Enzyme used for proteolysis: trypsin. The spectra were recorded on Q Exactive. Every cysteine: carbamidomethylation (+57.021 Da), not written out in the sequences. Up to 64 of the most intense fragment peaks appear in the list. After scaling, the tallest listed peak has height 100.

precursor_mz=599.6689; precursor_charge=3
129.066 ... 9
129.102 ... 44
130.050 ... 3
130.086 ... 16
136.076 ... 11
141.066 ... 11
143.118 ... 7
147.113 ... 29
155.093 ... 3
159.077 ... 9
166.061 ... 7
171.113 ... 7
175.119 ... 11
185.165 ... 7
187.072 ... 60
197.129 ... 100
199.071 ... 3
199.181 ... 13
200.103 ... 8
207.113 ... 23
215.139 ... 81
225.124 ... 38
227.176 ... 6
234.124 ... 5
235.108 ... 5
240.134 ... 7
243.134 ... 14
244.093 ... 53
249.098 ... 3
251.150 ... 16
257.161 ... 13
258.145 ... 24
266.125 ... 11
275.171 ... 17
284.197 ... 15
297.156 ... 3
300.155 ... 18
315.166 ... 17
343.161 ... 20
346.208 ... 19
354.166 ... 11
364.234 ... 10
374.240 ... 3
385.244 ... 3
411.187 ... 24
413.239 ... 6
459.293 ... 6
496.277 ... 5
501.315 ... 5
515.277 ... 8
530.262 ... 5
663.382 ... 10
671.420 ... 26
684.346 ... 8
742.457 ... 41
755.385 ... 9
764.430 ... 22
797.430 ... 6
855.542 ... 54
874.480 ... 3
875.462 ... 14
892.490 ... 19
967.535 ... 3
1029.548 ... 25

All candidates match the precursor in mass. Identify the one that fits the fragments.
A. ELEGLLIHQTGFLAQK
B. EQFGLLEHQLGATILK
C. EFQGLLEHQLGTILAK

The answer is ELEGLLIHQTGFLAQK, option A. Matched b and y ions: 10 for A, 1 for B and 1 for C.

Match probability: 99%
Assigned peaks:
  147.113 y1
  275.171 y2
  346.208 y3
  459.293 y4
  663.382 y6
  764.430 y7
  892.490 y8
  1029.548 y9
  515.277 y9^2
  243.134 b2
  129.102 y1-H2O
  130.086 y1-NH3
  257.161 y2-H2O
  258.145 y2-NH3
  874.480 y8-H2O
  875.462 y8-NH3
  225.124 b2-H2O
  354.166 b3-H2O
  411.187 b4-H2O
  215.139 a2
  284.197 int GLL
  300.155 int LEG
  364.234 int LIH
  413.239 int LEGL